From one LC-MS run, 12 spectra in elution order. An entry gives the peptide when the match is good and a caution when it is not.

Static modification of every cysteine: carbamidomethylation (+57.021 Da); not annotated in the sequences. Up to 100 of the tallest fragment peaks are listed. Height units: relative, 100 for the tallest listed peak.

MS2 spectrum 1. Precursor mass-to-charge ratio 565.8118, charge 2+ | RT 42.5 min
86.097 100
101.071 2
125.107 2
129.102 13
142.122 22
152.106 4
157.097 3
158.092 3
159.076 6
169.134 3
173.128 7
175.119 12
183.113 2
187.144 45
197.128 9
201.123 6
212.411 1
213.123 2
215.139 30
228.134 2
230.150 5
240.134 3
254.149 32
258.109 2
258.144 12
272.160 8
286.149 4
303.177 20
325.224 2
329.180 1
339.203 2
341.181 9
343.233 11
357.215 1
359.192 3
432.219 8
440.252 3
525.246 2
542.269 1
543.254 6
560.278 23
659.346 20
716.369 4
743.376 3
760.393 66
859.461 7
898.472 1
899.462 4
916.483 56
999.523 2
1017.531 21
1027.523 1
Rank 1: LTEKVQEQR [50%] / LTEKQVEQR [25%] / other [25%]
These differ by one swap of neighbours.
Peaks accounted for under the best match: 86.097 imm L/I, 101.071 imm Q, 158.092 y1-NH3, 175.119 y1, 187.144 a2, 197.128 b2-H2O, 215.139 b2, 228.134 int(VQ), 230.150 int(EK-CO), 240.134 int(EK-H2O), 258.109 int(QE), 258.144 int(EK), 286.149 y2-NH3, 303.177 y2, 339.203 int(EKV-H2O), 341.181 int(TEK-H2O), 357.215 int(EKV), 359.192 int(TEK), 432.219 y3, 542.269 y4-H2O, 543.254 y4-NH3, 560.278 y4, 659.346 y5, 898.472 y7-H2O, 899.462 y7-NH3, 916.483 y7, 999.523 y8-H2O, 1017.531 y8

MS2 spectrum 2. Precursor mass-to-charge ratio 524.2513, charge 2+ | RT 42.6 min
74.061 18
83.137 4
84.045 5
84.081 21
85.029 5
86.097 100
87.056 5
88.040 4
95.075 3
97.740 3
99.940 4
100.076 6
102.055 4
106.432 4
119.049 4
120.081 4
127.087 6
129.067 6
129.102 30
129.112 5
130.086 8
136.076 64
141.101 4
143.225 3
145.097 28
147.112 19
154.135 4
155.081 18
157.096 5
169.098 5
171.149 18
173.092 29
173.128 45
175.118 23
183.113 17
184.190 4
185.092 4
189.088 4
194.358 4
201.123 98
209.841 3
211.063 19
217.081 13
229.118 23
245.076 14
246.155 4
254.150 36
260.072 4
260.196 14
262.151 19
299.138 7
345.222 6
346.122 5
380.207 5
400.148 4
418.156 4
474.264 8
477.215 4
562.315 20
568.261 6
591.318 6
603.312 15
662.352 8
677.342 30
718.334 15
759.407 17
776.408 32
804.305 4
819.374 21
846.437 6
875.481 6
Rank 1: DLTDEEVAR [95%]
Elemental formula: C42H70N12O19
Precursor error: +0.0 ppm
Bonds covered: 7 of 8
Order taken from the database: D1-L2
Peaks accounted for: 74.061 imm T, 84.045 imm E-H2O, 86.097 imm L/I, 88.040 a1, 102.055 imm E, 129.112 imm R, 175.118 y1, 201.123 a2, 229.118 b2, 246.155 y2, 345.222 y3, 346.122 int(TDE), 474.264 y4, 603.312 y5, 718.334 y6, 819.374 y7

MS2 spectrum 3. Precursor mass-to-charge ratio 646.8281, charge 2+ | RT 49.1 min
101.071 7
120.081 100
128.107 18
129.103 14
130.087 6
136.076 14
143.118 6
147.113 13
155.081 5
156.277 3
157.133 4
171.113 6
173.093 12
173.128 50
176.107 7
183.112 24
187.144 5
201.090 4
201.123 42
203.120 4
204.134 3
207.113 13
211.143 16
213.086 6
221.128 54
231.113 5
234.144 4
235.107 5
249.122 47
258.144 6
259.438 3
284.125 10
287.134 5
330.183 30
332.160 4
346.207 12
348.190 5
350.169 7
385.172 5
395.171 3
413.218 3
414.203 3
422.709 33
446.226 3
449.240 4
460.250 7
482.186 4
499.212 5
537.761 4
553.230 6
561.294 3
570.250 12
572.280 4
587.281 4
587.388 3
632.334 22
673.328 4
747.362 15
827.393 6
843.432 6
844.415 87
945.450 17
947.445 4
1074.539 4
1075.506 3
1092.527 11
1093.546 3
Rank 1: VTFTPDATNAQK [99%]
Elemental formula: C56H89N15O20
Precursor error: +0.6 ppm
Bonds covered: 9 of 11
Order taken from the database: V1-T2, A10-Q11
Peaks accounted for: 101.071 imm Q, 120.081 imm F, 129.103 y1-H2O, 130.087 y1-NH3, 147.113 y1, 155.081 int(AT-H2O), 173.093 int(AT), 173.128 a2, 183.112 b2-H2O, 201.123 b2, 213.086 int(PD), 221.128 int(TF-CO), 231.113 int(TF-H2O), 249.122 int(TF), 258.144 y2-NH3, 284.125 int(PDA), 287.134 int(ATN), 330.183 b3-H2O, 332.160 int(TFT-H2O), 346.207 y3, 348.190 b3, 350.169 int(TFT), 385.172 int(TPDA), 414.203 y8-NH3^2+, 422.709 y8^2+, 449.240 b4, 460.250 y4, 499.212 int(PDATN), 537.761 y10-H2O^2+, 561.294 y5, 570.250 int(PDATNA), 632.334 y6, 747.362 y7, 827.393 y8-NH3, 844.415 y8, 945.450 y9, 947.445 b9, 1075.506 y10-NH3, 1092.527 y10

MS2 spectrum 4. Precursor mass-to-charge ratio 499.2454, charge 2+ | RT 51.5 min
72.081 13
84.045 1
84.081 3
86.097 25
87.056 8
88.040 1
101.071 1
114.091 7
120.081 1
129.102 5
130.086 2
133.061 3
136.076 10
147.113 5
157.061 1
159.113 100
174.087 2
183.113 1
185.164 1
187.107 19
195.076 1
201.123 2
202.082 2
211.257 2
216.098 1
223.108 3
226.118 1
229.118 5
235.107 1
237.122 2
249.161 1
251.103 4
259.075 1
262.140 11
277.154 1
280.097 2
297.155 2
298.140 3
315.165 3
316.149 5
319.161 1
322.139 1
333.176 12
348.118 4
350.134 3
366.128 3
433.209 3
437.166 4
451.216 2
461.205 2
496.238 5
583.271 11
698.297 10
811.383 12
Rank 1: SVEVSFSDK [90%]
Elemental formula: C43H68N10O17
Precursor error: -0.1 ppm
Bonds covered: 6 of 8
Order taken from the database: S1-V2, F6-S7
Peaks accounted for: 72.081 imm V, 84.045 imm E-H2O, 84.081 imm K-NH3, 88.040 imm D, 120.081 imm F, 129.102 y1-H2O, 130.086 y1-NH3, 147.113 y1, 159.113 a2, 187.107 b2, 201.123 int(VE-CO), 229.118 int(VE), 235.107 int(SF), 262.140 y2, 298.140 b3-H2O, 316.149 b3, 322.139 int(SFS), 350.134 int(FSD), 437.166 int(SFSD), 496.238 y4, 583.271 y5, 811.383 y7

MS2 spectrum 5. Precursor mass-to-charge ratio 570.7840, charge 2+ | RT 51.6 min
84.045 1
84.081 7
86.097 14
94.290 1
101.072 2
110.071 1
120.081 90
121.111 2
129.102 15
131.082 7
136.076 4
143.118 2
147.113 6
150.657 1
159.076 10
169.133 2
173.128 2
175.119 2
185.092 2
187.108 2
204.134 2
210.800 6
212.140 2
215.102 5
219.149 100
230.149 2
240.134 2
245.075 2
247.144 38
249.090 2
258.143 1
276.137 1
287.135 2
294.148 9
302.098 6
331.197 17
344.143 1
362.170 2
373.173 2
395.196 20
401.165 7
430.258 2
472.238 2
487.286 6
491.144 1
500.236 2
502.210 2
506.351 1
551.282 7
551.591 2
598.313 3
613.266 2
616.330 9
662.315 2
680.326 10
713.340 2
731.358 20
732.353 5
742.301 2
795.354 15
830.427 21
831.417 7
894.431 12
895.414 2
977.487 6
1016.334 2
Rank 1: VFVDEGVTM(ox)K [99%]
Elemental formula: C50H81N11O17S
Precursor error: +0.2 ppm
Bonds covered: 7 of 9
Order taken from the database: V1-F2, G6-V7
Peaks accounted for: 84.045 imm E-H2O, 84.081 imm K-NH3, 120.081 imm F, 129.102 y1-H2O, 147.113 y1, 187.108 int(VD-CO), 215.102 int(VD), 219.149 a2, 230.149 y2-CH4SO, 240.134 int(GVT-H2O), 245.075 int(DE), 247.144 b2, 249.090 int(TM(ox)), 258.143 int(GVT), 276.137 y2-H2O, 294.148 y2, 302.098 int(DEG), 331.197 y3-CH4SO, 344.143 int(VDE), 362.170 int(FVD), 395.196 y3, 401.165 int(VDEG), 487.286 y5-CH4SO, 551.282 y5, 616.330 y6-CH4SO, 662.315 y6-H2O, 680.326 y6, 731.358 y7-CH4SO, 795.354 y7, 830.427 y8-CH4SO, 894.431 y8, 977.487 y9-CH4SO

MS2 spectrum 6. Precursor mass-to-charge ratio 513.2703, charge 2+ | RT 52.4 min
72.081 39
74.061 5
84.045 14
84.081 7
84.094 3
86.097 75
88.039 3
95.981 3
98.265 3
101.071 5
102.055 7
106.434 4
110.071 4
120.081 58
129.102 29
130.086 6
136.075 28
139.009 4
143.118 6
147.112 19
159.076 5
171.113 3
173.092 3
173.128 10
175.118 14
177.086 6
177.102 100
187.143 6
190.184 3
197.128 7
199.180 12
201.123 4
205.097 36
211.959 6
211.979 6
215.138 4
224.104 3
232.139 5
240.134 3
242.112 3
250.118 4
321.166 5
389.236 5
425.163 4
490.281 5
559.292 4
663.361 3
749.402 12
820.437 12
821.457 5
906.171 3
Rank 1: none found

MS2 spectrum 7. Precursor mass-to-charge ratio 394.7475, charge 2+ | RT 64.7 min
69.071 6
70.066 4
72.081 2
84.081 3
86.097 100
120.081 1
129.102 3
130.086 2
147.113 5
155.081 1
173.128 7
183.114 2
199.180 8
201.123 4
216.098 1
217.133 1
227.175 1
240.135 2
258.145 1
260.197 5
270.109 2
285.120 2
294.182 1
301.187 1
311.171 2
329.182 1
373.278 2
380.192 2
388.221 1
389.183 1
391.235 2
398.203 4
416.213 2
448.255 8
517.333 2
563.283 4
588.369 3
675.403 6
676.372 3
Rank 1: SLQSLLK [55%] / other [45%]
Peaks accounted for: 84.081 imm K-NH3, 86.097 imm L/I, 129.102 y1-H2O, 130.086 y1-NH3, 147.113 y1, 173.128 a2, 183.114 b2-H2O, 199.180 int(LL-CO), 201.123 b2, 216.098 int(QS), 227.175 int(LL), 260.197 y2, 301.187 a3, 311.171 b3-H2O, 329.182 b3, 373.278 y3, 388.221 a4, 398.203 b4-H2O, 416.213 b4, 588.369 y5

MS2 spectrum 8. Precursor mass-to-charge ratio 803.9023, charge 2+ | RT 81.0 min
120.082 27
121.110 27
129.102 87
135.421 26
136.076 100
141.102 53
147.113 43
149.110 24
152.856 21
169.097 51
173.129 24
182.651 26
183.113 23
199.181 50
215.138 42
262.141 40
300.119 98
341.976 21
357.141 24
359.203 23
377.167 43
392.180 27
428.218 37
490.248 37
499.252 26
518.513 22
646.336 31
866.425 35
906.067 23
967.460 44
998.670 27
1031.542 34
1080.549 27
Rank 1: APSDGVITGYGVIDDK [99%]
Elemental formula: C70H111N17O26
Precursor error: +0.9 ppm
Bonds covered: 9 of 15
Order taken from the database: A1-P2, S3-V6, G9-Y10, G11-V12
Peaks accounted for: 129.102 y1-H2O, 136.076 imm Y, 141.102 a2, 147.113 y1, 169.097 b2, 215.138 int(IT), 262.141 y2, 300.119 int(PSD), 357.141 int(PSDG), 377.167 y3, 490.248 y4, 646.336 y6, 866.425 y8, 967.460 y9, 1080.549 y10

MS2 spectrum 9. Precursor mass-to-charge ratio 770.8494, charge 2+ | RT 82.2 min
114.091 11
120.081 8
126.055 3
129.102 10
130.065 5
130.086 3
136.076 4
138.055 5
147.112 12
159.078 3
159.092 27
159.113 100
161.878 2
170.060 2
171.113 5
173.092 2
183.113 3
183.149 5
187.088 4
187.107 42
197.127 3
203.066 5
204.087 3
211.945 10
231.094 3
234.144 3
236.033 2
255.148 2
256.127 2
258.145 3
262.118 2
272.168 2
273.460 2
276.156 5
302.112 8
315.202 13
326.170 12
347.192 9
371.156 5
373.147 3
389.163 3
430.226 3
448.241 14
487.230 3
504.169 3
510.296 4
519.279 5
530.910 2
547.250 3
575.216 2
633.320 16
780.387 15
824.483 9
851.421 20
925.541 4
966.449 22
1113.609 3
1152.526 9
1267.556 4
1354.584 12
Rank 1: SVSDWDAFNATAEK [99%]
Elemental formula: C67H97N17O25
Precursor error: +0.1 ppm
Bonds covered: 12 of 13
Order taken from the database: S1-V2
Peaks accounted for: 120.081 imm F, 129.102 y1-H2O, 130.086 y1-NH3, 147.112 y1, 159.092 imm W, 159.113 a2, 173.092 int(AT), 187.107 b2, 203.066 int(SD), 256.127 b3-H2O, 258.145 y2-H2O, 262.118 int(FN), 276.156 y2, 302.112 int(DW), 347.192 y3, 371.156 b4-H2O, 373.147 int(WDA), 389.163 b4, 430.226 y4-H2O, 448.241 y4, 504.169 int(SDWD), 519.279 y5, 633.320 y6, 780.387 y7, 851.421 y8, 966.449 y9, 1152.526 y10, 1267.556 y11, 1354.584 y12

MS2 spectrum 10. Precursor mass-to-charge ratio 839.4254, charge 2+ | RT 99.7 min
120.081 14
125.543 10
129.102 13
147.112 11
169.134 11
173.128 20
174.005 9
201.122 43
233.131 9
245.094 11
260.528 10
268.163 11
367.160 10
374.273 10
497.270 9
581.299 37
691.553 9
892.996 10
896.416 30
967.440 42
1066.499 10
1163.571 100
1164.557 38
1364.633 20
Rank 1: SLISNPVAAEDAFTSR [90%]
Elemental formula: C72H116N20O26
Precursor error: -0.4 ppm
Bonds covered: 7 of 15
Order taken from the database: S1-L2, S4-N5, A9-D11, A12-R16
Peaks accounted for: 120.081 imm F, 173.128 a2, 201.122 b2, 268.163 int(PVA), 497.270 b5-H2O, 581.299 y5, 896.416 y8, 967.440 y9, 1066.499 y10, 1163.571 y11, 1364.633 y13

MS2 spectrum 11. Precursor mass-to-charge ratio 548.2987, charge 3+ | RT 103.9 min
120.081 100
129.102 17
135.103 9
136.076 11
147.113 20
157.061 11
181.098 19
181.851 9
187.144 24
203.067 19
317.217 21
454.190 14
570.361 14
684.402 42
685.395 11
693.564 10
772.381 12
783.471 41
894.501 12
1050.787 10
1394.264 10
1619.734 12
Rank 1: SDAPTLFQVNGPVGLK [90%]
Elemental formula: C74H119N19O23
Precursor error: +1.0 ppm
Bonds covered: 7 of 15
Order taken from the database: S1-D2, P4-Q8, G11-V13, G14-L15
Peaks accounted for: 120.081 imm F, 129.102 y1-H2O, 147.113 y1, 203.067 b2, 317.217 y3, 454.190 b5-H2O, 570.361 y6, 684.402 y7, 685.395 y13^2+, 783.471 y8, 894.501 y9-NH3

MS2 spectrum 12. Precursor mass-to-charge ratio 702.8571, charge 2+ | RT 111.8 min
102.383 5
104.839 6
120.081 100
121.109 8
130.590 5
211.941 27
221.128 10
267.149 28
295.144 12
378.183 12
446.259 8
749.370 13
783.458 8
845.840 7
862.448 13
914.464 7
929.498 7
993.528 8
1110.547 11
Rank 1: no confident match

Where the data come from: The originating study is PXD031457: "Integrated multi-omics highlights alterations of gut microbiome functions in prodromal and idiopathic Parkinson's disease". Sample conditions: organism: human gut metagenome; material: feces; clinical group: idiopathic REM sleep behaviour disorder. Digestion enzyme: trypsin. Measured on Q Exactive HF.